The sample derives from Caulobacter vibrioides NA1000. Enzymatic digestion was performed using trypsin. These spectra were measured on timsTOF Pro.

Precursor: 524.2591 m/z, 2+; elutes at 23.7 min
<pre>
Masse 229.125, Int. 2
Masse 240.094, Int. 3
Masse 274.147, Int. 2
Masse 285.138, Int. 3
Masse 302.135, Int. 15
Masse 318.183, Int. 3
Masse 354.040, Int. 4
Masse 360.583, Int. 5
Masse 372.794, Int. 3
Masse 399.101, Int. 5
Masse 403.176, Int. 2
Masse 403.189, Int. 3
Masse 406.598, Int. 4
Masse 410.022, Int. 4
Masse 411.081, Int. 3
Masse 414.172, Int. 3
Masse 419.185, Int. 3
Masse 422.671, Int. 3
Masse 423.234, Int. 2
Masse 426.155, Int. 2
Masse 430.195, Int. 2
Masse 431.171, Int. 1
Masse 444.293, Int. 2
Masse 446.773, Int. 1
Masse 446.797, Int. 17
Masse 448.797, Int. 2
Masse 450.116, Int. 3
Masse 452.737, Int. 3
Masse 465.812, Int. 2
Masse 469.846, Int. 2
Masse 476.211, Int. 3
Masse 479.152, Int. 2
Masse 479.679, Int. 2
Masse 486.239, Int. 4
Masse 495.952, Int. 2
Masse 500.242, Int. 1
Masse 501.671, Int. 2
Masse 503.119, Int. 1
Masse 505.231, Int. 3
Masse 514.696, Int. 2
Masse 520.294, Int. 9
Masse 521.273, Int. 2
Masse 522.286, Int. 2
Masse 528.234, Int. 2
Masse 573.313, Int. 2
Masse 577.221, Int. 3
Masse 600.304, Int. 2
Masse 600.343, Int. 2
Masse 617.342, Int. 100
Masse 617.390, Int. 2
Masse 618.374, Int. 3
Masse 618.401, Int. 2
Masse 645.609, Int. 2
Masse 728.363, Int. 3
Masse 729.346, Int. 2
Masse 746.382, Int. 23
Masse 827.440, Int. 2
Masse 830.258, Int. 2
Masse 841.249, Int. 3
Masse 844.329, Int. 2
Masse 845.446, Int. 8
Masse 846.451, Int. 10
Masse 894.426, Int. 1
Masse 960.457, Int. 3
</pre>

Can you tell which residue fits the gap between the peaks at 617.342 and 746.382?
It works out to 129.040, which fits glutamine (Q) with deamidation (residue mass 129.043).

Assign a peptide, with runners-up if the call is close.
SDVQ[+0.9840]PPFTR - very strong, 99%

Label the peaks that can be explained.
y3 +FTR at 423.23 | y4 +P at 520.29 | y5 +P at 617.34 | y6 +Q[+0.9840] at 746.38 | y7 +V at 845.45 | b3 +SDV at 302.14 | b4 +Q[+0.9840] at 431.17 | b5 +P at 528.23 | y5-NH3 at 600.30 | y6-H2O at 728.36 | y6-NH3 at 729.35 | y7-H2O at 827.44

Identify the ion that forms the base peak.
The peak at m/z 617.342 is assigned to y5, which represents the last 5 residues (PPFTR), charge 1+.